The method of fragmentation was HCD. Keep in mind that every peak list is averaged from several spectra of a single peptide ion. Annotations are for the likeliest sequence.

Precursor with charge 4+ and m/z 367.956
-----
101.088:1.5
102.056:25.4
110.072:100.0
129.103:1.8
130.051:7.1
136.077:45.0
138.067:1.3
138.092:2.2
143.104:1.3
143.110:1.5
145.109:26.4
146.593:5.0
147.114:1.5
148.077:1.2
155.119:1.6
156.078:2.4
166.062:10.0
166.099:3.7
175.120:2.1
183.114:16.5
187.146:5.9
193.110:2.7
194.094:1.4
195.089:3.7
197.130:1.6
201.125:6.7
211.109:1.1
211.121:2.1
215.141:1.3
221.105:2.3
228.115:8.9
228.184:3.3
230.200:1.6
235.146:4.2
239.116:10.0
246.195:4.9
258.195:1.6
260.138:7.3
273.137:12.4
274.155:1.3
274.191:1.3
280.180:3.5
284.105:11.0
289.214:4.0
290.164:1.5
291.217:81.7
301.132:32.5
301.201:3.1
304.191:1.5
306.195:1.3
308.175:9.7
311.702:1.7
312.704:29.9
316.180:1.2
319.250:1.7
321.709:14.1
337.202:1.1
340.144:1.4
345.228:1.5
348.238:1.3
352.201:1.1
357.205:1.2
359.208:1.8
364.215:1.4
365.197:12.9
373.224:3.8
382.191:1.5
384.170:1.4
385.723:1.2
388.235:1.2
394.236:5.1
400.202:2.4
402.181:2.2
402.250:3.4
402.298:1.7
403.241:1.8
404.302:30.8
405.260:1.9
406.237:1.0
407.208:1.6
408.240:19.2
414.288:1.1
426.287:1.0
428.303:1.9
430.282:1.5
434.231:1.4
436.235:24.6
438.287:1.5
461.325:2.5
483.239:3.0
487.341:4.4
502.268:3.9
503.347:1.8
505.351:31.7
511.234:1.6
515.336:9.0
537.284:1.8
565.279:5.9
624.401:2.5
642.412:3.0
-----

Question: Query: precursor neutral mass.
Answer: Multiplying (m/z − 1.00728) by 4 gives a neutral mass of 1467.795 Da.

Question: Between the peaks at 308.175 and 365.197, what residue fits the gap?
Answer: Gap of 57.022 observed, consistent with residue mass 57.021 for glycine (G).

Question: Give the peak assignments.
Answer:
m/z 291.217: y1 +K(+144.10)
m/z 404.302: y2 +L
m/z 505.351: y3 +T
m/z 642.412: y4 +H
m/z 321.709: y4 2+
m/z 403.241: y5 2+ +Y
m/z 308.175: b1 +(+144.10)-Y
m/z 365.197: b2 +G
m/z 436.235: b3 +A
m/z 565.279: b4 +E
m/z 274.191: y1-NH3
m/z 487.341: y3-H2O
m/z 624.401: y4-H2O
m/z 312.704: y4-H2O 2+
m/z 394.236: y5-H2O 2+
m/z 280.180: a1
m/z 337.202: a2
m/z 408.240: a3
m/z 537.284: a4
m/z 187.146: int. TL-CO
m/z 197.130: int. TL-H2O
m/z 211.121: int. HT-CO
m/z 215.141: int. TL
m/z 221.105: int. HT-H2O
m/z 239.116: int. HT
m/z 273.137: int. YH-CO
m/z 301.132: int. YH
m/z 352.201: int. HTL
m/z 384.170: int. YHT-H2O
m/z 400.202: int. VYH
m/z 402.181: int. YHT
m/z 102.056: imm. E
m/z 110.072: imm. H
m/z 136.077: imm. Y
m/z 145.109: whole tag

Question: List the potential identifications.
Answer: {"(+144.10)-YGAEVYHTLK(+144.10)": 0.99}

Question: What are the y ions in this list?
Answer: y1, y2, y3, y4 and y5.

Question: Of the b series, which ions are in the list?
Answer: b1, b2, b3 and b4.